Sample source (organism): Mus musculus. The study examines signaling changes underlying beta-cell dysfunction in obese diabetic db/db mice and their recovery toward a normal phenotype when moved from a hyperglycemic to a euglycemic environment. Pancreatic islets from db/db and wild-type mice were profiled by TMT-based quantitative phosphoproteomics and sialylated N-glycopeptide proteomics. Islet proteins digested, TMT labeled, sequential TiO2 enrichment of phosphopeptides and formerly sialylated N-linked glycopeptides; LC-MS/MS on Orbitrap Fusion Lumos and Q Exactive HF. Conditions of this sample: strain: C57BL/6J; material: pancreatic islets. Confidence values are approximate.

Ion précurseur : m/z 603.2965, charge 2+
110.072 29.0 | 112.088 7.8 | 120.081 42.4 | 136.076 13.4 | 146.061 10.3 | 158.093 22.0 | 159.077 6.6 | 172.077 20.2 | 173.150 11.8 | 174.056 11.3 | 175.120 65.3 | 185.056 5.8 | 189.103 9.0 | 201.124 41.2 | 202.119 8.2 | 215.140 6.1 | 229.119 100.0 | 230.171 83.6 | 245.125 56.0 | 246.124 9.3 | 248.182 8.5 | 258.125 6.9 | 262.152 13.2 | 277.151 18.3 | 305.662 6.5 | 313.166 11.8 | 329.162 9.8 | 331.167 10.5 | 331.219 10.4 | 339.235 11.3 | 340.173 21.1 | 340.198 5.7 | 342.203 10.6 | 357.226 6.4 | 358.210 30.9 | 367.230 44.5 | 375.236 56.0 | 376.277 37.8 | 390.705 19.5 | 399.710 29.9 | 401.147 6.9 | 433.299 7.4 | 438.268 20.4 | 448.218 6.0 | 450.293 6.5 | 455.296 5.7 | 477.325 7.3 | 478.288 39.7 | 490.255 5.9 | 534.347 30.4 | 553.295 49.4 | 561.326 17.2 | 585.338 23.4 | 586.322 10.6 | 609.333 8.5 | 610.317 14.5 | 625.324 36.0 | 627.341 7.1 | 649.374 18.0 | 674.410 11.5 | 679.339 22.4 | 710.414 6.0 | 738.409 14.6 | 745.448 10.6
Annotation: Imm-H = 110.072, Imm-R-NH3 = 112.088, y1-NH3 = 158.093, y1 = 175.120, whole tag = 230.171, y2-NH3 = 245.125, y2-NH3 iso1 = 246.124, y2 = 262.152, a1 = 339.235, b1 = 367.230, b2 = 438.268
Peptide: [TMT6plex]-HASM[Oxidation]SANSR, probability 0.90
Chemical formula: C44[13C]4H81N16[15N]O17S; Theoretical neutral mass: 1204.5822 Da; Explained intensity: 28%; Cleavages seen: 4 of 8; Taxon: Mus musculus; Precursor neutral mass: 1204.578 Da; Stretches of unproven order: S3-N7